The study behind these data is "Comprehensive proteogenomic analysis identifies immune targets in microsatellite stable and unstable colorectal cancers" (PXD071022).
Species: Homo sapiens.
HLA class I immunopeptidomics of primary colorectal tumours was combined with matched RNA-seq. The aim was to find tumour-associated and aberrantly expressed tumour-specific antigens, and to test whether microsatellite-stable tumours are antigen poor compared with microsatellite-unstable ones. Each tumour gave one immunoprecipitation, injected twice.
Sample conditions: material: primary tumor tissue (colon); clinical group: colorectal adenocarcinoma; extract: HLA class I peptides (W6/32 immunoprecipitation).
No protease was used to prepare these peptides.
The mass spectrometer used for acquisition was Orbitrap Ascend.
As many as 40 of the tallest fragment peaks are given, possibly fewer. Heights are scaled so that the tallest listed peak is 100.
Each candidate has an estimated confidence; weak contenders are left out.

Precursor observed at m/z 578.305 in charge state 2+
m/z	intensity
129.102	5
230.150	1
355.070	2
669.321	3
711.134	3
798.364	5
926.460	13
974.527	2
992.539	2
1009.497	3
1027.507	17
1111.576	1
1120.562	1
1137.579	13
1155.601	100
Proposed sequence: KTKETRETY (99%)
Modifications: none; Calculated mass: 1154.5932 Da; Share of listed intensity explained: 84%; Bond coverage: 5 of 8; Neutral mass: 1154.595 Da
Labelled peaks: y5 (669.321) | y6 (798.364) | y7 (926.460) | y8 (1027.507) | b2 (230.150) | b8 (974.527) | y8-H2O (1009.497) | prec (1155.601)